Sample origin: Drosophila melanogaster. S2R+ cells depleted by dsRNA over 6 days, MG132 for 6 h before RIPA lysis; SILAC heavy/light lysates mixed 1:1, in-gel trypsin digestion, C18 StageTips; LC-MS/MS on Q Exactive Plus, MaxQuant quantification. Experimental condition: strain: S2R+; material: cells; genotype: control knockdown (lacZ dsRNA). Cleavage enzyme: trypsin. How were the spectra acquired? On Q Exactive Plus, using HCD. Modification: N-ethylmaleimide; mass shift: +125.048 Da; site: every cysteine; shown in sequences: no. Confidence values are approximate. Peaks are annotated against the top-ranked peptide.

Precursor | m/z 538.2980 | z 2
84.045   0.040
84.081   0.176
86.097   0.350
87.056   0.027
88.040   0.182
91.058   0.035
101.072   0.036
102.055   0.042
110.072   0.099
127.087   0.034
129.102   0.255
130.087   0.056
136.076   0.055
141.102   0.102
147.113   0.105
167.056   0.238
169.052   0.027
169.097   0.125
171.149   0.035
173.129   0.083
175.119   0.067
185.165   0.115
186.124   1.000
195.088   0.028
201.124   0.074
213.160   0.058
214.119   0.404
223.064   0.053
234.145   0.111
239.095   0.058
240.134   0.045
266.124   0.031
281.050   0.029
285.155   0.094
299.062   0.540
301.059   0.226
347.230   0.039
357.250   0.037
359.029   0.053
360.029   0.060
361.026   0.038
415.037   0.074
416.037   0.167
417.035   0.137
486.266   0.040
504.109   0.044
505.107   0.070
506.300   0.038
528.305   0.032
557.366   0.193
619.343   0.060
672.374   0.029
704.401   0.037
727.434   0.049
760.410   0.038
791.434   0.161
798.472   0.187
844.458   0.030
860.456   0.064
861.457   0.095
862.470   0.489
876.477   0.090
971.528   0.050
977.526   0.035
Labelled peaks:
y1 +K 147.11
y2 +S 234.15
y3 +I 347.23
y5 +PL 557.37
y6 +M[Oxidation] 704.40
y7 +S 791.43
y8 +A 862.47
b2 +NV 214.12
b3 +A 285.16
y1-H2O 129.10
y1-NH3 130.09
y7-CH4SO 727.43
y8-CH4SO 798.47
y8-H2O 844.46
a1 87.06
a2 186.12
int(IS-CO) 173.13
int(IS) 201.12
imm(K-NH3) 84.08
imm(L/I) 86.10
Best candidate: NVASM[Oxidation]PLISK, good, 90%
PTMs: oxidation on M5
Elemental formula: C46H82N12O15S
Calculated mass: 1074.5743 Da
Explained intensity: 52%
Cleavages seen: 7 of 9
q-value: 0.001
Source protein: Uncharacterized protein DmX (Rbcn-3A, Q24593)
Position in protein: 1568-1577
Precursor neutral mass: 1074.581 Da
Order not shown by the fragments: N1-V2, P6-L7